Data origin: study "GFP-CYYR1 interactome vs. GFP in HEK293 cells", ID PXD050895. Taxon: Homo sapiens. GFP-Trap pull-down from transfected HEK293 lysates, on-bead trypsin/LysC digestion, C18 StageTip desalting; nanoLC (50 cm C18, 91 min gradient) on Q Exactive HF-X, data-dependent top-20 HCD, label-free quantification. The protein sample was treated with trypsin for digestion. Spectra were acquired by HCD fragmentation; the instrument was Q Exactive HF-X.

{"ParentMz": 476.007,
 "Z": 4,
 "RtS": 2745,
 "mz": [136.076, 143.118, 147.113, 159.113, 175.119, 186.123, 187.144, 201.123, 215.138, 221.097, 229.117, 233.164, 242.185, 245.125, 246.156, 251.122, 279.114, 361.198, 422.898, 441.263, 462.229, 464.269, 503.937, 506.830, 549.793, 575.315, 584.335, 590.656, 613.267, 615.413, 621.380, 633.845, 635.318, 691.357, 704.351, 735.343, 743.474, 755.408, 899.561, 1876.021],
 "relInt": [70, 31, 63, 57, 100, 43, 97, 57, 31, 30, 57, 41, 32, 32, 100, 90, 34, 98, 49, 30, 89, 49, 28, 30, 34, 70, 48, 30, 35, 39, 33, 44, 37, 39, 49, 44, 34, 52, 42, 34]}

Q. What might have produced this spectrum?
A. MFLKDLRGHVELSEAR
Posterior probability: 99%

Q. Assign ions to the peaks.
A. 175.119 (y1) | 201.123 (LS internal) | 229.117 (DL internal) | 242.185 (LK internal) | 246.156 (y2) | 251.122 (a2) | 279.114 (b2) | 422.898 (y11^3) | 462.229 (y4) | 464.269 (LRGH internal) | 503.937 (y13^3) | 549.793 (b9^2) | 575.315 (y5) | 590.656 (y15^3) | 633.845 (y11^2) | 635.318 (b5) | 691.357 (y12^2) | 704.351 (y6) | 755.408 (y13^2)

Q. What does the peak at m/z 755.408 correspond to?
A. Peak m/z 755.408 -> y13^2: the last 13 residues (KDLRGHVELSEAR), charge 2+.

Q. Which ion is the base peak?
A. The peak at m/z 246.156 belongs to y2, i.e. the last 2 residues (AR), charge 1+.

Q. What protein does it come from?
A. Zinc finger CCCH-type antiviral protein 1-like (ZC3HAV1L, Q96H79), residues 21 to 36.

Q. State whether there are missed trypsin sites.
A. The enzyme failed to cut after K4 and R7, giving a count of 2.